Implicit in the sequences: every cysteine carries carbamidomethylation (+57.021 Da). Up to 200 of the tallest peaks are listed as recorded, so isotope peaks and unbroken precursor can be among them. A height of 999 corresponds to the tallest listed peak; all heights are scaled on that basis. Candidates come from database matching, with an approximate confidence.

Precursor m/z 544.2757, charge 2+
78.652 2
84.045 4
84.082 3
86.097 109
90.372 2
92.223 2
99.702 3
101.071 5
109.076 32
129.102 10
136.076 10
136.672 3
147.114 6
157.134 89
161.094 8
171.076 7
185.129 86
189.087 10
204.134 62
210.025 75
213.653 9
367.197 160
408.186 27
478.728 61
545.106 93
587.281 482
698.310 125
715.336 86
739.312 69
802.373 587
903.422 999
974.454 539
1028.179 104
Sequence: IATSQGYYGK (confident, 99%)
Formula: C49H74N12O16; Intensity explained: 89%; Protein's organism: Clavibacter nebraskensis
Fragment assignments: 84.045 imm(Q-NH3), 84.082 imm(K-NH3), 86.097 imm(L/I), 101.071 imm(Q), 129.102 y1-H2O, 136.076 imm(Y), 147.114 y1, 157.134 a2, 161.094 TS-CO internal, 171.076 TS-H2O internal, 185.129 b2, 189.087 TS internal, 204.134 y2, 367.197 y3, 478.728 y9-H2O++, 587.281 y5, 698.310 y6-NH3, 715.336 y6, 802.373 y7, 903.422 y8, 974.454 y9

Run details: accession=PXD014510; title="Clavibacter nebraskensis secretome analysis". Species of origin: Clavibacter nebraskensis NCPPB 2581. Cells removed by centrifugation and filtration; filtrate concentrated (10 kDa), TCA-acetone precipitation, reduction, alkylation, dialysis, trypsin digestion, C18 desalting; nanoLC (C18, 120 min gradient) Q Exactive. Recorded for this sample: material: bacterial secretome; strain: DOAB232 (weakly aggressive); medium: tomato xylem sap (non-host). Protease used: trypsin. Instrument used: Q Exactive.